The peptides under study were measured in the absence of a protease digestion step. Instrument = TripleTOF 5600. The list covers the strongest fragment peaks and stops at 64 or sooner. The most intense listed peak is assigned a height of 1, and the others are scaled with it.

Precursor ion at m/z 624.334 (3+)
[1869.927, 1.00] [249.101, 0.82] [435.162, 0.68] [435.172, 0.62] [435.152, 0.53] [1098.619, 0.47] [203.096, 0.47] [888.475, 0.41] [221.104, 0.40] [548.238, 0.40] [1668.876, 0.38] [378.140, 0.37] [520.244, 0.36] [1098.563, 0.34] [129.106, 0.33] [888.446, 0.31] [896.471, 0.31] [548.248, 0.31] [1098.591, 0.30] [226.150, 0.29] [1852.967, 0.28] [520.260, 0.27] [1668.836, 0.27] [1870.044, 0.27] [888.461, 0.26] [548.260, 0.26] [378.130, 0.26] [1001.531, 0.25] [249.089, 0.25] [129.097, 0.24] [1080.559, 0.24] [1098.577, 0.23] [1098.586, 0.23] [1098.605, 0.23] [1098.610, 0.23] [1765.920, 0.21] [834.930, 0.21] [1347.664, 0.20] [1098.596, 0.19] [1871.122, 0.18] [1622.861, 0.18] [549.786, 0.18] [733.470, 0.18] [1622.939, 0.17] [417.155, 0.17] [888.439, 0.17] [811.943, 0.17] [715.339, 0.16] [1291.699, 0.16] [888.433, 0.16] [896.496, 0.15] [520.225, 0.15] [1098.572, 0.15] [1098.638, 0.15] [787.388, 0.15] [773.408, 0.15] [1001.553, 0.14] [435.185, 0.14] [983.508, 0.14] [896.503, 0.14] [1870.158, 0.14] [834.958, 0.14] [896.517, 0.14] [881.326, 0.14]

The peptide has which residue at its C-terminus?
S = serine.

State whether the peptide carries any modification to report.
Yes. Present: cyclisation to pyroglutamate on the N-terminus.

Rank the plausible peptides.
[-17.0265]-QHEGLPKPLTLRWEPS (99%)

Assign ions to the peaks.
221.104 [a2], 249.101 [b2], 378.140 [b3], 417.155 [b4-H2O], 435.162 [b4], 548.248 [b5], 773.408 [b7], 811.943 [y14(2+)], 834.958 [b14(2+)], 888.461 [y7], 1001.531 [y8], 1098.596 [y9], 1622.861 [y14], 1668.876 [b14], 1765.920 [b15]

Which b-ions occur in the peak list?
b2, b3, b4, b5, b7, b14 and b15.

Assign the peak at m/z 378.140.
That's b3 at m/z 378.140, in other words the first 3 residues (QHE), charge 1+.